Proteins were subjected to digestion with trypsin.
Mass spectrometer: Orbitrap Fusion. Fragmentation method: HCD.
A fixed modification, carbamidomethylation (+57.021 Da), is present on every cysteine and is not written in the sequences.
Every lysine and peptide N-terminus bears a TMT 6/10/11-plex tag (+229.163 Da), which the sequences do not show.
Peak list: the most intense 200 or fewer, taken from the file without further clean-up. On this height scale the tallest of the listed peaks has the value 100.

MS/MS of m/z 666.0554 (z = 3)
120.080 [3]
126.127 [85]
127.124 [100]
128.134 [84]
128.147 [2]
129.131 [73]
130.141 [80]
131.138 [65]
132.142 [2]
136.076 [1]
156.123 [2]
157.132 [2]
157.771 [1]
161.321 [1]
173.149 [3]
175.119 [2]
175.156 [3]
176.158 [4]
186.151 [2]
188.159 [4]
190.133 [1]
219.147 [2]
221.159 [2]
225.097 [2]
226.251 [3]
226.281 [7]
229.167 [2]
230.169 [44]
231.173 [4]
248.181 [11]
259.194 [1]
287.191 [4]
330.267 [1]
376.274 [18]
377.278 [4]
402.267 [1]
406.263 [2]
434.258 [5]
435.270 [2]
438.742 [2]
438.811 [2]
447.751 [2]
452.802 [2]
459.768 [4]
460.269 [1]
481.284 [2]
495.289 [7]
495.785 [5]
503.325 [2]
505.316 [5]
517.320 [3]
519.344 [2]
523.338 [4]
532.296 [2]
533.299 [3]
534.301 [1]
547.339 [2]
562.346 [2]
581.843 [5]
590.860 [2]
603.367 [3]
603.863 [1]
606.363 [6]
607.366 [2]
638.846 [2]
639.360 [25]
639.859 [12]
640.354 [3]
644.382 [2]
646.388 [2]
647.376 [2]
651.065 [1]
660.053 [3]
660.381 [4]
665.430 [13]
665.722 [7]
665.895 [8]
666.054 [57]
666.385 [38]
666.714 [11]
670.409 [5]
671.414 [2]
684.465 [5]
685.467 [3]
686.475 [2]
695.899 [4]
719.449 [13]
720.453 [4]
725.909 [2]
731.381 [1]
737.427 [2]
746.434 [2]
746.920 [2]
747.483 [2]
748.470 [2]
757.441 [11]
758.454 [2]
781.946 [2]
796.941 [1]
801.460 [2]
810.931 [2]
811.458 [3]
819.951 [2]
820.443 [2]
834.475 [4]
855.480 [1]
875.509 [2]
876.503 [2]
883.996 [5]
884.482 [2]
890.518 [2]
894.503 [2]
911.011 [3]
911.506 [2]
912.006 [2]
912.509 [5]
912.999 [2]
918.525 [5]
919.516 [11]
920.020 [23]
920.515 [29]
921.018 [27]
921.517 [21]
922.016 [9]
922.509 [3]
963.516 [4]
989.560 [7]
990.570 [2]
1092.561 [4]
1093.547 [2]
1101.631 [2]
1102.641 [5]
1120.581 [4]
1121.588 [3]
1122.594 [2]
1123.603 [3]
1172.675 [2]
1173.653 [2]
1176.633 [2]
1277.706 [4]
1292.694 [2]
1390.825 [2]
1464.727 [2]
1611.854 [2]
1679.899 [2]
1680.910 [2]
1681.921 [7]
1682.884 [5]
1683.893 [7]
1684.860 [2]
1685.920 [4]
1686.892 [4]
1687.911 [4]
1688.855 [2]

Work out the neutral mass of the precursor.
1995.144 Da, where the mass equals 3 times (m/z − 1.00728).

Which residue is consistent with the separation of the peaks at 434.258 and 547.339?
Spacing 113.081 -> leucine or isoleucine (L/I), residue mass 113.084.

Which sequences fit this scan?
GFLKEEDLTEK 0.99

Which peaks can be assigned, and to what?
[(376.274, "y1"), (505.316, "y2"), (606.363, "y3"), (719.449, "y4"), (834.475, "y5"), (963.516, "y6"), (1092.561, "y7"), (781.946, "y9^2"), (855.480, "y10^2"), (287.191, "b1"), (434.258, "b2"), (547.339, "b3"), (452.802, "b4^2"), (517.320, "b5^2"), (581.843, "b6^2"), (1277.706, "b7"), (639.360, "b7^2"), (695.899, "b8^2"), (746.434, "b9^2"), (737.427, "b9-H2O^2"), (259.194, "a1"), (406.263, "a2"), (519.344, "a3"), (660.053, "precursor-H2O^3"), (666.054, "precursor^3"), (120.080, "imm. F"), (230.169, "intact tag"), (126.127, "tag reporter"), (127.124, "tag reporter"), (128.134, "tag reporter"), (129.131, "tag reporter"), (130.141, "tag reporter"), (131.138, "tag reporter"), (132.142, "tag reporter M+1"), (231.173, "intact tag M+1"), (377.278, "y1 M+1"), (607.366, "y3 M+1"), (639.859, "b7^2 M+1"), (660.381, "precursor-H2O^3 M+1"), (666.385, "precursor^3 M+1"), (666.714, "precursor^3 M+2"), (720.453, "y4 M+1")]

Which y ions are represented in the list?
y1, y2, y3, y4, y5, y6, y7, y9 and y10.

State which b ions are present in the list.
b1, b2, b3, b4, b5, b6, b7, b8 and b9.